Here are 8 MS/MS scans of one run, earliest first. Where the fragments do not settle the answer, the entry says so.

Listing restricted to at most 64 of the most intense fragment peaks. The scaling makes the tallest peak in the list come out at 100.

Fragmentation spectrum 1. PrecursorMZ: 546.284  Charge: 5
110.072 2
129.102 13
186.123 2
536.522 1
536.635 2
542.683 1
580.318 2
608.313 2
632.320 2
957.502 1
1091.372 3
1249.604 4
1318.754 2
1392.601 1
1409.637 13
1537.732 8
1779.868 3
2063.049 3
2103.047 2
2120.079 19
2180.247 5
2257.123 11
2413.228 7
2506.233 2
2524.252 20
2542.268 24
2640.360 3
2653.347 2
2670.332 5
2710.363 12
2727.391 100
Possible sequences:
#1 GKEGVHGGLINKKC(cam)YEMASHLRRS | 0.90
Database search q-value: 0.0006
What each peak is: 957.502 = y8 | 1249.604 = y10 | 1409.637 = y11 | 1537.732 = y12 | 1779.868 = y14 | 2063.049 = y17 | 2120.079 = y18 | 2257.123 = y19 | 2413.228 = y21 | 2542.268 = y22 | 186.123 = b2 | 608.313 = b6 | 1318.754 = b13 | 1392.601 = y11-NH3 | 2103.047 = y18-NH3 | 2524.252 = y22-H2O | 2653.347 = y23-NH3 | 580.318 = a6 | 542.683 = precursor-H2O^5 | 2727.391 = precursor | 110.072 = immonium H

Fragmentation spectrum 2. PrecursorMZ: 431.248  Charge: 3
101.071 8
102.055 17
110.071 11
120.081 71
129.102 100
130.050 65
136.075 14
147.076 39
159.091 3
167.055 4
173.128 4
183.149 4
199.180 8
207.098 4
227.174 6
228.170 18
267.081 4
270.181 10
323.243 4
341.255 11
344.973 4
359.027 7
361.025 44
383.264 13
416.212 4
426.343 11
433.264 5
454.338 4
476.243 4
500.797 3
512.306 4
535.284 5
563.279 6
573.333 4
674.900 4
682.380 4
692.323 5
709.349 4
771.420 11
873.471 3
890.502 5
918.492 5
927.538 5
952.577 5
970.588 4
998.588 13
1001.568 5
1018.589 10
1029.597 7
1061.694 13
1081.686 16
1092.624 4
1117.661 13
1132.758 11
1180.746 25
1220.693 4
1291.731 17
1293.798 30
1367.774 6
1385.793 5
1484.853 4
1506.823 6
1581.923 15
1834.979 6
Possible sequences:
#1 VKLIESKEAFQ | 0.99
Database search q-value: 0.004
What each peak is: 147.076 = y1 | 709.349 = y6 | 476.243 = y8++ | 228.170 = b2 | 341.255 = b3 | 454.338 = b4 | 927.538 = b8 | 998.588 = b9 | 573.333 = b10++ | 130.050 = y1-NH3 | 692.323 = y6-NH3 | 323.243 = b3-H2O | 426.343 = a4 | 970.588 = a9 | 416.212 = SKEA internal | 101.071 = immonium Q | 102.055 = immonium E | 120.081 = immonium F

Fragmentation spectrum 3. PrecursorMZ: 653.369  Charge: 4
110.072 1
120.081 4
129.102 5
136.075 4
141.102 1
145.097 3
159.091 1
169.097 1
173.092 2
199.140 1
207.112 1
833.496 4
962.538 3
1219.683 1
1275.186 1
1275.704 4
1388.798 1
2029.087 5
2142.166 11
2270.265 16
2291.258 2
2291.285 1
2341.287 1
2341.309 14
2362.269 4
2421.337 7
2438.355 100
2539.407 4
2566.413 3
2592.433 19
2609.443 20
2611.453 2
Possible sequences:
#1 ATPAKLNRQNQIVVDEIRERLF | 0.90
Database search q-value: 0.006
What each peak is: 833.496 = y6 | 962.538 = y7 | 1275.704 = y10 | 1388.798 = y11 | 2029.087 = y16 | 2142.166 = y17 | 2270.265 = y18 | 2341.309 = y19 | 2438.355 = y20 | 1219.683 = y20++ | 2539.407 = y21 | 173.092 = b2 | 2421.337 = y20-NH3 | 145.097 = a2 | 141.102 = PA-CO internal | 169.097 = PA internal | 120.081 = immonium F

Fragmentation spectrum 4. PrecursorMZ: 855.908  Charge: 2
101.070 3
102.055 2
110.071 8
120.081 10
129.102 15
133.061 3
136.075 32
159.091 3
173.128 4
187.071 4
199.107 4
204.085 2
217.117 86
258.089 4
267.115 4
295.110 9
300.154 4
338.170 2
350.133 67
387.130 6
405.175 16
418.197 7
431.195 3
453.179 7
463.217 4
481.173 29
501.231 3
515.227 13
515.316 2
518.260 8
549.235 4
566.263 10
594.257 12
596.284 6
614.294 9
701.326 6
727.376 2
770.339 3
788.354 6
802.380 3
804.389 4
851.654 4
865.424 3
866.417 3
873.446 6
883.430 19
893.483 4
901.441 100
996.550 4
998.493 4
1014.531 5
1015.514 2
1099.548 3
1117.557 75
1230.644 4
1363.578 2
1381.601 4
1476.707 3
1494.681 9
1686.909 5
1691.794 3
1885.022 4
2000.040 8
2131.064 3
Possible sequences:
#1 GEYMIPC(cam)EKVSSLPT | 0.90
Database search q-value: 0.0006
What each peak is: 217.117 = y2 | 1117.557 = y10 | 1230.644 = y11 | 187.071 = b2 | 350.133 = b3 | 481.173 = b4 | 594.257 = b5 | 1381.601 = b12 | 1494.681 = b13 | 102.055 = y1-H2O | 199.107 = y2-H2O | 1099.548 = y10-H2O | 1363.578 = b12-H2O | 1476.707 = b13-H2O | 453.179 = a4 | 566.263 = a5 | 258.089 = PC(cam) internal | 267.115 = YM-CO internal | 295.110 = YM internal | 387.130 = PC(cam)E internal | 515.227 = PC(cam)EK internal | 614.294 = PC(cam)EKV internal | 701.326 = PC(cam)EKVS internal | 136.075 = immonium Y

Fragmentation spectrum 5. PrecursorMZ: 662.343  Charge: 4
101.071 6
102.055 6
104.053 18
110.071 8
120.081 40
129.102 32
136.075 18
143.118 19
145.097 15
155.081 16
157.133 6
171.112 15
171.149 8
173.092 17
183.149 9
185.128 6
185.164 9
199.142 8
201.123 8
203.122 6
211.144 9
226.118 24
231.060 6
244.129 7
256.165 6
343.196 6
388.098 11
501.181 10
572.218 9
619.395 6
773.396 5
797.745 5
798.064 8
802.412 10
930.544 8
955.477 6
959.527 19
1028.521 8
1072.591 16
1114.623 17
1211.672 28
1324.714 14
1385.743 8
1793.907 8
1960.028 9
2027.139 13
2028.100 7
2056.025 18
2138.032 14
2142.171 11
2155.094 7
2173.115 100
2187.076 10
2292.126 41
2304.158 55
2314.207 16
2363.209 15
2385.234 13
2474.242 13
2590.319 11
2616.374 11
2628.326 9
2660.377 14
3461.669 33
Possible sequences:
#1 ATAVMPDGQFKDISLSEYKGKYVV | 0.60
What each peak is: 2173.115 = y19 | 2304.158 = y20 | 2474.242 = y22 | 173.092 = b2 | 244.129 = b3 | 343.196 = b4 | 199.142 = y2-H2O | 2155.094 = y19-H2O | 2385.234 = y21-H2O | 155.081 = b2-H2O | 226.118 = b3-H2O | 145.097 = a2 | 101.071 = immonium Q | 102.055 = immonium E | 104.053 = immonium M | 120.081 = immonium F | 136.075 = immonium Y

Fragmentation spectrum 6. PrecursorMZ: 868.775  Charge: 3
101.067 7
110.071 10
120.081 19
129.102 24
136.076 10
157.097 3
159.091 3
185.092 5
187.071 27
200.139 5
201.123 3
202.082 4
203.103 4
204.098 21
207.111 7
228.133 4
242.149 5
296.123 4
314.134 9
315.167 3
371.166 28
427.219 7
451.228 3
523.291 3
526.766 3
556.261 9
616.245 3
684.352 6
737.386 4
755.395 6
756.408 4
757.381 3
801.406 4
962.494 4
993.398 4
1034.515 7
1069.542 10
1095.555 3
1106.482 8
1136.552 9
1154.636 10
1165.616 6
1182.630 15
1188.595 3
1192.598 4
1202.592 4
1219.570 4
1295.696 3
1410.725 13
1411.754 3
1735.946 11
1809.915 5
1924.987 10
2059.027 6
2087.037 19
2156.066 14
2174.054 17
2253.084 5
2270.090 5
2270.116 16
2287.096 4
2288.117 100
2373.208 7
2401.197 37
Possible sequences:
#1 PSELEKALSNLIDVYHNYSNIQG | 0.90
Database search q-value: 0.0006
What each peak is: 204.098 = y2 | 185.092 = b2 | 314.134 = b3 | 427.219 = b4 | 556.261 = b5 | 684.352 = b6 | 755.395 = b7 | 1069.542 = b10 | 1182.630 = b11 | 1295.696 = b12 | 1410.725 = b13 | 1809.915 = b16 | 962.494 = b17++ | 2087.037 = b18 | 2174.054 = b19 | 2288.117 = b20 | 2401.197 = b21 | 187.071 = y2-NH3 | 296.123 = b3-H2O | 737.386 = b7-H2O | 526.766 = b10-NH3++ | 1165.616 = b11-NH3 | 2156.066 = b19-H2O | 2270.116 = b20-H2O | 1192.598 = b21-NH3++ | 157.097 = a2 | 1154.636 = a11 | 2373.208 = a21 | 200.139 = KA internal | 201.123 = LS internal | 202.082 = SN internal | 228.133 = NL internal | 242.149 = IQ internal | 315.167 = LSN internal | 110.071 = immonium H | 136.076 = immonium Y

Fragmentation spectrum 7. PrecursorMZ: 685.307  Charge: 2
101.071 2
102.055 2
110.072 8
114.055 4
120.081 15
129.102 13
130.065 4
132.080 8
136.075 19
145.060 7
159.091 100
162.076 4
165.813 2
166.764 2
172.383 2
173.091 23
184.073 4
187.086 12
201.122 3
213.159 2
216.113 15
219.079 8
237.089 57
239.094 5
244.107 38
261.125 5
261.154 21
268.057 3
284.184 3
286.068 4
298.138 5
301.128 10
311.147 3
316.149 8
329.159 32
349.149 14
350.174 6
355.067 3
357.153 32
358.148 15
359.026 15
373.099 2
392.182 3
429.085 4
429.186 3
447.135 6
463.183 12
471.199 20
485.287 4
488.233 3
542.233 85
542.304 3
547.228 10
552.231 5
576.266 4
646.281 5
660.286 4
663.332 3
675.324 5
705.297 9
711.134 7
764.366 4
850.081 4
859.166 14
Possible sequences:
#1 (ac)-AGWNAYIDSLM(ox)A | 0.99
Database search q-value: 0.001
What each peak is: 237.089 = y2 | 350.174 = y3 | 552.231 = y5 | 114.055 = b1 | 357.153 = b3 | 471.199 = b4 | 542.233 = b5 | 705.297 = b6 | 173.091 = y2-CH4SO | 219.079 = y2-H2O | 488.233 = y5-CH4SO | 329.159 = a3 | 201.122 = SL internal | 216.113 = GW-CO internal | 244.107 = GW internal | 261.125 = LM(ox) internal | 298.138 = IDS-H2O internal | 301.128 = WN internal | 316.149 = IDS internal | 349.149 = NAY internal | 358.148 = GWN internal | 392.182 = YID internal | 429.186 = GWNA internal | 463.183 = DSLM(ox) internal | 136.075 = immonium Y | 159.091 = immonium W

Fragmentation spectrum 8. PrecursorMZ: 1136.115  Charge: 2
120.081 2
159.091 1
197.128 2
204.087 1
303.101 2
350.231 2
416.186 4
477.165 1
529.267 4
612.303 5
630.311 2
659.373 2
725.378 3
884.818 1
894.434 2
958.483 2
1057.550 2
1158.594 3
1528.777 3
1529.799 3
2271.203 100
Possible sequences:
#1 (ac)-MELITILEKTVSPDRLELE | 0.90
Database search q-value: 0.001
What each peak is: 659.373 = y5 | 958.483 = y8 | 1057.550 = y9 | 1158.594 = y10 | 303.101 = b2 | 416.186 = b3 | 529.267 = b4 | 630.311 = b5 | 612.303 = b5-H2O | 2271.203 = precursor

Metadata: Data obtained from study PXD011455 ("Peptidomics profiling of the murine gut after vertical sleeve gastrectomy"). organism=Mus musculus. These are peptides measured without any protease digest. These spectra were measured on Q Exactive.